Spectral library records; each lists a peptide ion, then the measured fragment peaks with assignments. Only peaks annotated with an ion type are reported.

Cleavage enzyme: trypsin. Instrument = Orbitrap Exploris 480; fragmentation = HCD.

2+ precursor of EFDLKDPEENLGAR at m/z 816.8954
175.12   17 [y1]
242.15   9 [int LGA]
249.12   8 [a2]
259.11   7 [b2-H2O]
357.21   8 [int DLK]
374.13   20 [b3-H2O]
392.14   35 [b3]
505.23   7 [b4]
530.30   6 [y5]
564.78   10 [y10++]
621.33   14 [y11++]
659.34   7 [y6]
678.84   8 [y12++]
730.34   18 [b6-H2O]
748.35   33 [b6]
752.37   7 [y13++]
807.89   27 [precursor-H2O++]
885.44   100 [y8]
1000.47   73 [y9]
1103.50   8 [b9]
1128.57   27 [y10]
1356.67   6 [y12]
Est. probability: 99%

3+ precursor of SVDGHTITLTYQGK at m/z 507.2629
101.07   9 [imm(Q)]
110.07   17 [imm(H)]
129.10   20 [y1-H2O]
130.09   7 [y1-NH3]
136.08   19 [imm(Y)]
147.11   20 [y1]
159.11   100 [a2]
187.11   23 [b2]
204.13   13 [y2]
310.11   10 [int DGH]
314.18   3 [y3-H2O]
315.17   5 [y3-NH3]
332.19   7 [y3]
411.16   9 [int DGHT]
495.26   11 [y4]
579.25   5 [b6-H2O]
596.30   21 [y5]
600.83   3 [y11-H2O++]
658.33   12 [y12-H2O++]
667.34   19 [y12++]
709.39   8 [y6]
793.39   9 [b8-H2O]
810.44   16 [y7]
923.51   6 [y8]
1024.57   10 [y9]
Est. probability: 99%

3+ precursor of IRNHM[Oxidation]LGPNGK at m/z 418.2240
129.10   53 [y1-H2O]
147.11   23 [y1]
204.13   32 [y2]
261.15   39 [b4++]
334.67   89 [b5++]
415.23   22 [y4]
472.25   100 [y5]
521.30   89 [b4]
585.34   58 [y6]
Est. probability: 99%

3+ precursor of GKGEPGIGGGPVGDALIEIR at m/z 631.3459
102.05   5 [imm(E)]
143.12   10 [int GI-CO]
155.08   12 [int PG]
169.13   21 [int PV-CO]
171.11   5 [int GI]
175.12   28 [y1]
186.12   8 [b2]
187.07   5 [int GE]
197.13   13 [int PV]
288.20   31 [y2]
368.19   5 [b9-H2O++]
372.19   18 [b4]
417.25   23 [y3]
454.23   14 [b11++]
503.77   6 [b12++]
530.33   54 [y4]
541.81   10 [y10++]
589.79   7 [b14++]
625.31   11 [b15++]
639.35   17 [b7]
643.41   37 [y5]
696.37   5 [b8]
714.45   29 [y6]
753.39   6 [b9]
760.93   13 [y16++]
810.41   43 [b10]
829.48   26 [y7]
886.50   100 [y8]
985.57   17 [y9]
1006.54   7 [b12]
1082.63   7 [y10]
1249.61   6 [b15]
Est. probability: 99%